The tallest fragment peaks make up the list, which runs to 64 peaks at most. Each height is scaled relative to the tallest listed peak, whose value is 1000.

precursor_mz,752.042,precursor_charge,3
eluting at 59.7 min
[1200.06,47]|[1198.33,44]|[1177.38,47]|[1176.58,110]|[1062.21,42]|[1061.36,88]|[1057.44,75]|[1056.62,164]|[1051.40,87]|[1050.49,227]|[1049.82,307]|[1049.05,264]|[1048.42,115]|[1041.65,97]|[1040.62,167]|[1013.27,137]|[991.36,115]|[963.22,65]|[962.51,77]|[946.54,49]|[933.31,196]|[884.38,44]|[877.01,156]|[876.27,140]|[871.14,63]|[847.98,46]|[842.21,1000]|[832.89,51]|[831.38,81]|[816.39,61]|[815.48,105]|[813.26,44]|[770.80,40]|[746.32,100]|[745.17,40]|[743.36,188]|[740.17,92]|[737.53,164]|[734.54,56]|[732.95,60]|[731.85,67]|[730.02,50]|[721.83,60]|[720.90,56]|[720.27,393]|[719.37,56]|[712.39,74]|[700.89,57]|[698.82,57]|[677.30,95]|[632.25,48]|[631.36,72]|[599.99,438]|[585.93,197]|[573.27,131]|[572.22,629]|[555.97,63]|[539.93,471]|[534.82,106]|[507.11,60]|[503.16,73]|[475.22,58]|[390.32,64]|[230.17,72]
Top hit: (tmt)-C(cam)IGAIAMTEPGAGSDLQGVR plus a sodium ion in place of a proton (+21.982 Da), site not determined [90%]
Protein match: Long-chain specific acyl-CoA dehydrogenase, mitochondrial (Acadl, P51174)
Location: 166-185
Taxon: Mus musculus
Peaks accounted for: 842.21 (b15 2+); 572.22 (y5); 599.99 (b9 2+); 720.27 (y14 2+); 933.31 (y19 2+); 1040.62 (b19 2+); 1056.62 (y11); 876.27 (y18 2+); 573.27 (y5 isotope); 991.36 (b18 2+); 815.48 (b6); 746.32 (precursor-H2O 3+); 677.30 (b11 2+); 831.38 (y8); 962.51 (b17 2+); 1057.44 (y11 isotope); 503.16 (b2); 631.36 (b4); 230.17 (y4 2+); 731.85 (b13-H2O 2+); 390.32 (b1); 816.39 (b6 isotope); 475.22 (a2); 832.89 (b15-H2O 2+); 946.54 (b7); 847.98 (y17 2+); 884.38 (y9-H2O)

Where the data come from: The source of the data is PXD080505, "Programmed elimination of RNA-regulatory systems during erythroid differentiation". The study covers Homo sapiens and Mus musculus. Recorded for this sample: material: sorted blood reticulocytes; method: TMT multiplexed, SPS-MS3 with FAIMS; fraction: BPRP fraction 05. Enzyme: trypsin. Tandem mass spectra were obtained by CID. The fragment scans are low resolution (about ±0.5 m/z).